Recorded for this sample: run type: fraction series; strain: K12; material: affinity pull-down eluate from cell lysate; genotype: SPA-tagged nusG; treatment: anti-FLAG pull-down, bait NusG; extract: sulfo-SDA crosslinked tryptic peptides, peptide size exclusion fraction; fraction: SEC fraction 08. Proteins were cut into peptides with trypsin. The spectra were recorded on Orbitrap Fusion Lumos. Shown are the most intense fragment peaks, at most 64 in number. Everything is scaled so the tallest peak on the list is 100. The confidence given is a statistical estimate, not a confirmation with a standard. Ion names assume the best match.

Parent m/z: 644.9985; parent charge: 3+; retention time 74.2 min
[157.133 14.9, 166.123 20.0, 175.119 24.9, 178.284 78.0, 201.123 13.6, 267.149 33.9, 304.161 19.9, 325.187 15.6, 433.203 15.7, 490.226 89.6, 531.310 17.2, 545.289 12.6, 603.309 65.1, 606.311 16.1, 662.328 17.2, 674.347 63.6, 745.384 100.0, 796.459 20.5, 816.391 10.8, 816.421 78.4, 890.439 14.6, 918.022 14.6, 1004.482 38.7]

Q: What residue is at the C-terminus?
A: Arginine [R].

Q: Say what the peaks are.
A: y1 +R at 175.12 | y2 +E at 304.16 | y3 +E at 433.20 | y4 +G at 490.23 | y5 +I at 603.31 | y6 +A at 674.35 | y7 +A at 745.38 | y8 +A at 816.42 | b7 at 662.33 | b9 +LD at 890.44 | b10 +N at 1004.48 | a2 at 267.15

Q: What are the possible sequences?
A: FFGGPVGLDNLAAAIGEER 99%

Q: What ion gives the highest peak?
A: Ion y7 is the peak at m/z 745.384: the last 7 residues (AAIGEER), charge 1+.

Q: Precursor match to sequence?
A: The theoretical value, m/z 644.9987, yields a relative error of -0.2 ppm.